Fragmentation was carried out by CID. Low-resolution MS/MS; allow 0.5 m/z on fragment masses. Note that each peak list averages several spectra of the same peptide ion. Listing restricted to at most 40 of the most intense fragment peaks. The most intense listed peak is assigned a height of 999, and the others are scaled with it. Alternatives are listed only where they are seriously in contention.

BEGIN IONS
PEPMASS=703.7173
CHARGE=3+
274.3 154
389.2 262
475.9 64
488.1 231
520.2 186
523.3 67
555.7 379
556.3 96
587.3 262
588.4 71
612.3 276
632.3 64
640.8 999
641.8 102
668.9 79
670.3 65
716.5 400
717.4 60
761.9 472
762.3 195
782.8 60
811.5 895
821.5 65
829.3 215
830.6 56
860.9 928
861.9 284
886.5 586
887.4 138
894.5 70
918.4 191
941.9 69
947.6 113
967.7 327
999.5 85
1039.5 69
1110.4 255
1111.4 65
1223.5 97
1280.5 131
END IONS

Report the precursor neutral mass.
2108.130 Da, i.e. (m/z − 1.00728) × 3.

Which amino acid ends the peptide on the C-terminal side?
Arginine [R].

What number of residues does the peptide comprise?
Length: 20 residues.

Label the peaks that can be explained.
y2 +VR 274.3, y3 +D 389.2, y4 +V 488.1, y5 +V 587.3, y6 +E 716.5, y7 +I 829.3, y8 +G 886.5, y9 +L 999.5, b5 523.3, b8 +PNS 821.5, b10 +M[+15.9949]A 1039.5, b10^2+ 520.2, b11 +A 1110.4, b11^2+ 555.7, b12 +L 1223.5, b12^2+ 612.3, b13 +G 1280.5, b13^2+ 640.8, b15^2+ +IE 761.9, b16^2+ +V 811.5, b17^2+ +V 860.9, b18^2+ +D 918.4, b19^2+ +V 967.7, y5 13C 588.4, y8 13C 887.4, b11 13C 1111.4

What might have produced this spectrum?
{"VPVINPNSM[+15.9949]AALGIEVVDVR": "firm, 99%"}

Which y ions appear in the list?
y2, y3, y4, y5, y6, y7, y8 and y9.

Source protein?
Modulator of FtsH protease HflC (hflC, P0ABC3), residues 190 to 209.